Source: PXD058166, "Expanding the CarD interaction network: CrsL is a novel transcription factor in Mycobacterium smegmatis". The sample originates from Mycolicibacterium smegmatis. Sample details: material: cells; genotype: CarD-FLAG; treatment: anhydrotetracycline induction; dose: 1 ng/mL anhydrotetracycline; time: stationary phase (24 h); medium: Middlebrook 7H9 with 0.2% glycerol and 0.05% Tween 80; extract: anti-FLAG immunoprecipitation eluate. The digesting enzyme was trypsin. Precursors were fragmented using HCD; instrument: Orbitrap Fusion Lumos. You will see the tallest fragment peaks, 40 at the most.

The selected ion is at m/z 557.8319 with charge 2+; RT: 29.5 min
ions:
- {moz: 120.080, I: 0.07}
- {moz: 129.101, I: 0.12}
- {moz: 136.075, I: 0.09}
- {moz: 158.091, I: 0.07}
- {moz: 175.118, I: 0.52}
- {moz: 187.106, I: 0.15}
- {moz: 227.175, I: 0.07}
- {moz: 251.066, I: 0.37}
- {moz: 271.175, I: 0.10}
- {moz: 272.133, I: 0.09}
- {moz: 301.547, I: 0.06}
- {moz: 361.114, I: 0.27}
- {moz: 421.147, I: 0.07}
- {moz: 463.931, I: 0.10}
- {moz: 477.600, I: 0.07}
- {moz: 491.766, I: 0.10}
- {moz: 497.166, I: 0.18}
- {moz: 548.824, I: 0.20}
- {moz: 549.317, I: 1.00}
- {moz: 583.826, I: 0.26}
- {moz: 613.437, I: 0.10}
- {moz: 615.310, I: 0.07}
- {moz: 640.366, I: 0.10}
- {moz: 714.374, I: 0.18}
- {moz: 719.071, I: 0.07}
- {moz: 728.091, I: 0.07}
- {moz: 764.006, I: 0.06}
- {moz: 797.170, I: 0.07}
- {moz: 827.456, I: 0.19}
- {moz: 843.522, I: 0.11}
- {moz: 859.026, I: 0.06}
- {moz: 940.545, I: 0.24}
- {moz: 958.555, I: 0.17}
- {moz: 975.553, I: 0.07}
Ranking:
* RDTELVILR (prob. 99%)
Modified residues: none; Molecular formula: C48H87N15O15; Calculated mass: 1113.6506 Da; Precursor error: -1.2 ppm; Bond coverage: 7 of 8; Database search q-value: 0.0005; From protein: Carboxymuconolactone decarboxylase (MSMEI_0884, I7G4D8); Location: 73-81; Species: Mycolicibacterium smegmatis; Order taken from the database: T3-E4
Identified fragments: {"y1": 175.12, "y5": 613.44, "y7": 843.52, "y8": 958.56, "b2": 272.13, "b5": 615.31, "b6": 714.37, "b7": 827.46, "b8": 940.55, "y1-NH3": 158.09, "y2-NH3": 271.18, "p-H2O 2+": 548.82, "p-NH3 2+": 549.32, "int(IL)": 227.18}